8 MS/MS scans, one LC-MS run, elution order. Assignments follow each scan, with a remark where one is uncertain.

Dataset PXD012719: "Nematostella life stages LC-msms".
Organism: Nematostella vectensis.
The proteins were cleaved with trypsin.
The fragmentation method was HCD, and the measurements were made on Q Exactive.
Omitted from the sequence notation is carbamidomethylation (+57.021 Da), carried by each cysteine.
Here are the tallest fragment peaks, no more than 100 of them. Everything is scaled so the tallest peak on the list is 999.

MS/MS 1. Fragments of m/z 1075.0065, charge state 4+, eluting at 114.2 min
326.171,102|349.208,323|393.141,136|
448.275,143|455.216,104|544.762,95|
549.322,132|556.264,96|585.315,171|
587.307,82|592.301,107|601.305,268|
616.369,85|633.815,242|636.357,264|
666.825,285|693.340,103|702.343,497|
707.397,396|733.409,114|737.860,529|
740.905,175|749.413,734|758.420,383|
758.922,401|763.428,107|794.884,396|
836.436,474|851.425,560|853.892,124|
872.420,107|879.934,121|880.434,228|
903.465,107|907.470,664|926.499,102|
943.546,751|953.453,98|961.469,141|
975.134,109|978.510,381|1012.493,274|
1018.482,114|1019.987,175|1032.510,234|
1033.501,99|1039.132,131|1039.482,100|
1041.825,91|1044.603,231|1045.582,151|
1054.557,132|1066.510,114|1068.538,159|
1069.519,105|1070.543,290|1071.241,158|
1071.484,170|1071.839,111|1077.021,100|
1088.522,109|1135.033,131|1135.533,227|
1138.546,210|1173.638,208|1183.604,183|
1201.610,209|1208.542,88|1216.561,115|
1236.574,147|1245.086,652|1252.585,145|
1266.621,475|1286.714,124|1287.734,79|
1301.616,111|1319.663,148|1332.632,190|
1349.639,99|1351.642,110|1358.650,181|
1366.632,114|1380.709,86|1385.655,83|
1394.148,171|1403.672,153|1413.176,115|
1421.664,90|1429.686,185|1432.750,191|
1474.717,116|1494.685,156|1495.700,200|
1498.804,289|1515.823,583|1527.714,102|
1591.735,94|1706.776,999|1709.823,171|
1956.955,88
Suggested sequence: no confident match

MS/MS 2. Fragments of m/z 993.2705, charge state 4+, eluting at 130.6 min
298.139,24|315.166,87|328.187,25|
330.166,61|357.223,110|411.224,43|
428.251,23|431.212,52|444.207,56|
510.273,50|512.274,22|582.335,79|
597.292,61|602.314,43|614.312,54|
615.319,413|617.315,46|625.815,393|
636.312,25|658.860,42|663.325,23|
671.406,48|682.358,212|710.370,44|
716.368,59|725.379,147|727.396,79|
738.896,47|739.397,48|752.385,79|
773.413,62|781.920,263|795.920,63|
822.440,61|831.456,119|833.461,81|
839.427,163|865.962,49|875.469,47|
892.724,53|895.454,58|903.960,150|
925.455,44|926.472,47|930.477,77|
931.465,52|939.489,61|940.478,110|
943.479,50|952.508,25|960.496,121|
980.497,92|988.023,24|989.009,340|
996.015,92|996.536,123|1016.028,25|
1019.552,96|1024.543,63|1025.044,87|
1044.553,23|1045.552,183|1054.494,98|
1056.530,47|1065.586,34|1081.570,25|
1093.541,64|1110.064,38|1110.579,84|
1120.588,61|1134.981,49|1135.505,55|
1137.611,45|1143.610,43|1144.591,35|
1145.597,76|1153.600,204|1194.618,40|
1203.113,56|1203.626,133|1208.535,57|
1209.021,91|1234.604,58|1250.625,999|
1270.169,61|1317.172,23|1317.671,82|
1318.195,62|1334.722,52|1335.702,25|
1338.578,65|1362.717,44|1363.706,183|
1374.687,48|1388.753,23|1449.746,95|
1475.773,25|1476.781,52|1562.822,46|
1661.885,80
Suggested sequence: SLRPAGPPGWTTLDLVSELGLESNIIPVNTSHPGATNR isolated at M+3 (very high, 99%)
PTMs: none; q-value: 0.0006
Peak annotations: internal SNI = 315.166 | internal DLV = 328.187 | internal TLD = 330.166 | b3 = 357.223 | internal SNII = 428.251 | internal TTLD = 431.212 | internal LESN = 444.207 | b10^2+ = 510.273 | b6 = 582.335 | b12-18^2+ = 602.314 | y6 = 615.319 | y12^2+ = 625.815 | internal PVNTSH = 636.312 | b13-18^2+ = 658.860 | y13^2+ = 682.358 | b14-18^2+ = 716.368 | b14^2+ = 725.379 | y14^2+ = 738.896 | y14^2+ isotope = 739.397 | y7 = 752.385 | b15-17^2+ = 773.413 | b15^2+ = 781.920 | y15^2+ = 795.920 | b16-18^2+ = 822.440 | b16^2+ = 831.456 | b9 = 833.461 | y8 = 839.427 | b17-18^2+ = 865.962 | y17-17^2+ = 895.454 | y17^2+ = 903.960 | b18-18^2+ = 930.477 | b18^2+ = 939.489 | y18^2+ = 960.496 | y19-17^2+ = 980.497 | prec-18^4+ = 988.023 | y19^2+ = 989.009 | b19^2+ = 996.015 | b20-17^2+ = 1016.028 | b10 = 1019.552 | b20^2+ = 1024.543 | b20^2+ isotope = 1025.044 | y20^2+ = 1045.552 | y10 = 1054.494 | y21^2+ = 1110.064 | b11 = 1120.588 | y22-18^2+ = 1144.591 | b22^2+ = 1145.597 | y22^2+ = 1153.600 | y23-17^2+ = 1194.618 | y23^2+ = 1203.113 | b12-18 = 1203.626 | y12 = 1250.625 | y25^2+ = 1317.172 | b13-17 = 1317.671 | b13 = 1334.722 | y13 = 1363.706 | b14 = 1449.746 | y14 = 1476.781 | b15 = 1562.822 | b16 = 1661.885

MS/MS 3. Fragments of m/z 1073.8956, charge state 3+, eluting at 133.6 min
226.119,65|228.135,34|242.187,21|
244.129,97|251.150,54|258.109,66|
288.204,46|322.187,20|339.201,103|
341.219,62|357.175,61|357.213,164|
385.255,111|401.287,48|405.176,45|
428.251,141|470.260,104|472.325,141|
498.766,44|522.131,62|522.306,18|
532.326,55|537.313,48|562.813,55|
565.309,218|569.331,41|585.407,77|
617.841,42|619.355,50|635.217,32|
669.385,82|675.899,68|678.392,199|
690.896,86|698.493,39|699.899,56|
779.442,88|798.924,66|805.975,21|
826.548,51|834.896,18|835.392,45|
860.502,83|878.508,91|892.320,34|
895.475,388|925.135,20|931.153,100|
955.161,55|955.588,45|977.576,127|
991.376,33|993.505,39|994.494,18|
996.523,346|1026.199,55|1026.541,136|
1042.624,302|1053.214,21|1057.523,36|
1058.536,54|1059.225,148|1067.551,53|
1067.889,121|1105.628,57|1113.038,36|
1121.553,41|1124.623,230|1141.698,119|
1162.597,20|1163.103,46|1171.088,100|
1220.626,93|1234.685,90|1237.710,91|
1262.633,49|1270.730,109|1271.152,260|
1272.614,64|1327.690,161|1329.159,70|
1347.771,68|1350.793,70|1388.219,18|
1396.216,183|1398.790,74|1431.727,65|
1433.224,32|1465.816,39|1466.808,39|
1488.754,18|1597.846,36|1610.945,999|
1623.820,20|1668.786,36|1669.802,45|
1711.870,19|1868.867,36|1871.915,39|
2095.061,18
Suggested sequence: no peptide assigned

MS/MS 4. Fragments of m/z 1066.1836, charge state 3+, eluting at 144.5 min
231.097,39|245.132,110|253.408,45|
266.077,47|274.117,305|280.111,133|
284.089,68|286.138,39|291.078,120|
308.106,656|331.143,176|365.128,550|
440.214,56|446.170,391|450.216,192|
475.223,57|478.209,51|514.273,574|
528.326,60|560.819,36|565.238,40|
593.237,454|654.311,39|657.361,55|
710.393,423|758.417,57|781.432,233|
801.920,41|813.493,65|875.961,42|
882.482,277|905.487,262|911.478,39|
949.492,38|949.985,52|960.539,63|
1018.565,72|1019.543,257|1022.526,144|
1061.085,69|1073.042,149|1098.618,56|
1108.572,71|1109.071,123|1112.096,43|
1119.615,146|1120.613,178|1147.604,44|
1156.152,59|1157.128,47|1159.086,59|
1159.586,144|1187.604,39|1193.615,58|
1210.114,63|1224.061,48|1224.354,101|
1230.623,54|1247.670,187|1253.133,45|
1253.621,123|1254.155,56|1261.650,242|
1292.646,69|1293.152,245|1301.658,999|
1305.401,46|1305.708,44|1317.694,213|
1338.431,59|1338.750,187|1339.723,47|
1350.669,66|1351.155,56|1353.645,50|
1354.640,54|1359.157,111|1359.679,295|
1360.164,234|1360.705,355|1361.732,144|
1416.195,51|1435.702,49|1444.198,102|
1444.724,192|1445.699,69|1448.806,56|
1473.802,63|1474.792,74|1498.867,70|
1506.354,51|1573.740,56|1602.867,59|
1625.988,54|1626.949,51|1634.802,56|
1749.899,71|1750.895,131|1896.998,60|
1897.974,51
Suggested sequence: FCGLDPSTTATFFFEIVNQHTAPVPQGGR isolated at M+2 (very high, 99%)
PTMs: only the fixed ones; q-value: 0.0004
Peak annotations: a2 = 280.111 | internal GLD = 286.138 | b2 = 308.106 | internal CGL = 331.143 | b3 = 365.128 | internal CGLD = 446.170 | a4 = 450.216 | b4 = 478.209 | y5 = 514.273 | b5 = 593.237 | y7 = 710.393 | y8 = 781.432 | y15^2+ = 801.920 | y9 = 882.482 | y10 = 1019.543 | y18^2+ = 1022.526 | y19^2+ = 1073.042 | y20^2+ = 1108.572 | y20^2+ isotope = 1109.071 | y11 = 1147.604 | y21^2+ = 1159.086 | y21^2+ isotope = 1159.586 | y23^2+ = 1253.133 | y12 = 1261.650 | y24-18^2+ = 1292.646 | y24-17^2+ = 1293.152 | y24^2+ = 1301.658 | y25-17^2+ = 1350.669 | y25^2+ = 1359.157 | y13 = 1360.705 | y27-17^2+ = 1435.702 | y27^2+ = 1444.198 | y14 = 1473.802 | y16 = 1749.899 | y16 isotope = 1750.895 | y17 = 1896.998

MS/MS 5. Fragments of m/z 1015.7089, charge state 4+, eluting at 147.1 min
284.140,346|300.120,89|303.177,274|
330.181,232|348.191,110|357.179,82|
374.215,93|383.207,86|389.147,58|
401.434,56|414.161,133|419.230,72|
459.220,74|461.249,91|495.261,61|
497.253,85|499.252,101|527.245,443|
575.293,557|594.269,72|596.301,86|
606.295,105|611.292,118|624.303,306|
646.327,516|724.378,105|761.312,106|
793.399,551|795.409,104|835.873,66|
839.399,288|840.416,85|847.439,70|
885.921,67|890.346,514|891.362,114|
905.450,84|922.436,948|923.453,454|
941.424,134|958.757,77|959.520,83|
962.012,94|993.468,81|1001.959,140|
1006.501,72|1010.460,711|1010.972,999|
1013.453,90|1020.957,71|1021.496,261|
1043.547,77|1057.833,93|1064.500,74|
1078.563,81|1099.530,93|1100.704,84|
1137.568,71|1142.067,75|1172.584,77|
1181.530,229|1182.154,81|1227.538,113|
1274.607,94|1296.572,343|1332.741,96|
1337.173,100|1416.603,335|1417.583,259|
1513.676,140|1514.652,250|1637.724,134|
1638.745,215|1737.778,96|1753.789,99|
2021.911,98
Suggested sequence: FSLFEPYEGGQEEPSDNIPWVNNLDCVEFANSAAGR isolated at M+1 (moderate, 75%) or FSLFEPYEGGQEEPSDN[Deamidated]IPWVNNLDCVEFANSAAGR (very low, 5%)
Peak annotations (first sequence): internal PW = 284.140 | internal PSD = 300.120 | y3 = 303.177 | b3-18 = 330.181 | b3 = 348.191 | y4 = 374.215 | internal PWV = 383.207 | internal LDC = 389.147 | internal PSDN = 414.161 | y5 = 461.249 | b4 = 495.261 | internal PWVN = 497.253 | internal PSDNI = 527.245 | y6 = 575.293 | b5-18 = 606.295 | internal PWVNN = 611.292 | b5 = 624.303 | y7 = 646.327 | internal PWVNNL = 724.378 | y8 = 793.399 | y9 = 922.436 | y18-17^2+ = 1001.959 | y18^2+ = 1010.460 | prec-18^4+ = 1010.972 | b8 = 1013.453 | y10 = 1021.496 | y11 = 1181.530 | y12 = 1296.572 | b13 = 1513.676 | y28-18^2+ = 1514.652 | y15 = 1637.724 | b18-18 = 2021.911

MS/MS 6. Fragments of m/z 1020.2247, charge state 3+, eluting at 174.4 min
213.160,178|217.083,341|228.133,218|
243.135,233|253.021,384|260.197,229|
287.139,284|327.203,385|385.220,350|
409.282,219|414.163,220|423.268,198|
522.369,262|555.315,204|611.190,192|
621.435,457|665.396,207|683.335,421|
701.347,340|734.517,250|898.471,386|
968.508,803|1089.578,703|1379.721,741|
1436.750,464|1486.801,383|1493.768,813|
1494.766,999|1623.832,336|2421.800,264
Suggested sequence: SEAGSIGVPVVLLVLEGGPNTVATMYELIK isolated at M+2 (high, 90%)
PTMs: none; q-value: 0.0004
Peak annotations: b2 = 217.083 | y2 = 260.197 | internal PVVL = 409.282 | b5-18 = 414.163 | internal PVVLL = 522.369 | internal PVVLLV = 621.435 | y5 = 665.396 | b8-18 = 683.335 | b8 = 701.347 | y8 = 968.508 | y12 = 1379.721 | y13 = 1436.750 | y14 = 1493.768 | y14 isotope = 1494.766

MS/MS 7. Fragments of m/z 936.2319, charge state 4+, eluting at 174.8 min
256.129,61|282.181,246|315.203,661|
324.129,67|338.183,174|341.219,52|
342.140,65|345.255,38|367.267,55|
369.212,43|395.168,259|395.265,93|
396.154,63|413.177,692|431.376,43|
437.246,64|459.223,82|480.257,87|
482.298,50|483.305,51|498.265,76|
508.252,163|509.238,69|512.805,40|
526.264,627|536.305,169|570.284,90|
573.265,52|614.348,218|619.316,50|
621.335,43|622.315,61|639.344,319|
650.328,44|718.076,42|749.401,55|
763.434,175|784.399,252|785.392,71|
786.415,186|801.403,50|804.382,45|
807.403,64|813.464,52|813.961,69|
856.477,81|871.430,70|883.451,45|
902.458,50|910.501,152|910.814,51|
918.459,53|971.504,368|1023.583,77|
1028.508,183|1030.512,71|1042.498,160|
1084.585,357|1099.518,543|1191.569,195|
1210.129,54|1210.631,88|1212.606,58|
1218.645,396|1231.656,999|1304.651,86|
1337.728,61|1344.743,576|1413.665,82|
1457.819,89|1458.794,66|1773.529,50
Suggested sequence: VDIQNPVFDYIPPELVNLFISNIGGNSPSYVYR isolated at M+2 (high, 90%)
PTMs: none; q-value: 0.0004
Peak annotations: y2 = 338.183 | y3 = 437.246 | internal PVFD = 459.223 | internal PPELV = 536.305 | b5 = 570.284 | y6 = 784.399 | y7 = 871.430 | b9 = 1028.508 | y9 = 1042.498 | y10 = 1099.518 | b10 = 1191.569 | y22-17^2+ = 1210.129 | y22-17^2+ isotope = 1210.631 | y11 = 1212.606 | y22^2+ = 1218.645 | b11 = 1304.651 | y13 = 1413.665

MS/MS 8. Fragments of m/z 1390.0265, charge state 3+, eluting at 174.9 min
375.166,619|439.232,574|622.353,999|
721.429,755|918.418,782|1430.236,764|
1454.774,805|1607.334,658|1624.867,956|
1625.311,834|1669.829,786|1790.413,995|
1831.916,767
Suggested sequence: LPYNVTDDPWVAAHNFLEANDLSQMFLDQVVSFIQK isolated at M+3 (low, 55%)
Peak annotations: internal PYN = 375.166 | y5 = 622.353 | y6 = 721.429 | b8 = 918.418 | y12 = 1454.774 | y14 = 1669.829